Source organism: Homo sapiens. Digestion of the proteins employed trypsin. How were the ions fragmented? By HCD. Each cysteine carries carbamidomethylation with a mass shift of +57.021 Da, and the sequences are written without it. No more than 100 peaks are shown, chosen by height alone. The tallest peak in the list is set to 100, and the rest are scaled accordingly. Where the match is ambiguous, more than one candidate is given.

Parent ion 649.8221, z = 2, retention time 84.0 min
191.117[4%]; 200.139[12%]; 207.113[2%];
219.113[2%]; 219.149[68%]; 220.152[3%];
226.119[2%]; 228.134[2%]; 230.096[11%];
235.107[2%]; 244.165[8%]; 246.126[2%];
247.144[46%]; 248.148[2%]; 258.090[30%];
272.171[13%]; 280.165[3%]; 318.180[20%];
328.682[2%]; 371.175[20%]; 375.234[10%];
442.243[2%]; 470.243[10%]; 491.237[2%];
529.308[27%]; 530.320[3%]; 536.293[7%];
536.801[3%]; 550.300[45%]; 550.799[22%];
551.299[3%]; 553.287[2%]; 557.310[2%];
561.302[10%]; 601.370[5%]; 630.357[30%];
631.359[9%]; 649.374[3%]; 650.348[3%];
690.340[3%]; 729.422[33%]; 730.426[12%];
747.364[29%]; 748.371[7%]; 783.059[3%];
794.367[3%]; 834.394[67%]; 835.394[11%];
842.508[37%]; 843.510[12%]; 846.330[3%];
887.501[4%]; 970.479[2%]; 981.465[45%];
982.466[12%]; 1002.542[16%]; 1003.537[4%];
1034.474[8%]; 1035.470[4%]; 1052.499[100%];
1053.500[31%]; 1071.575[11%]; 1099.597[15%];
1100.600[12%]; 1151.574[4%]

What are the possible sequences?
FVAFSGEGQ[Deamidated]SLR
Match probability: 99%

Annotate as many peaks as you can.
y3 = 375.234 | y5 = 561.302 | y6 = 690.340 | y7 = 747.364 | y8 = 834.394 | y9 = 981.465 | y9^2 = 491.237 | y10 = 1052.499 | y11 = 1151.574 | b2 = 247.144 | b3 = 318.180 | a2 = 219.149 | int. AF-CO = 191.117 | int. FS-CO = 207.113 | int. AF = 219.113 | int. FS = 235.107 | a2+i = 220.152 | b2+i = 248.148 | y7+i = 748.371 | y8+i = 835.394 | y9+i = 982.466 | y10+i = 1053.500

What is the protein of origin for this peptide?
Ubiquitin recognition factor in ER-associated degradation protein 1 (UFD1, Q92890), residues 290 to 301.

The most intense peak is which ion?
It is y10 at m/z 1052.499: the last 10 residues (AFSGEGQSLR), charge 1+.

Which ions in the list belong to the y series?
y3, y5, y6, y7, y8, y9, y10 and y11.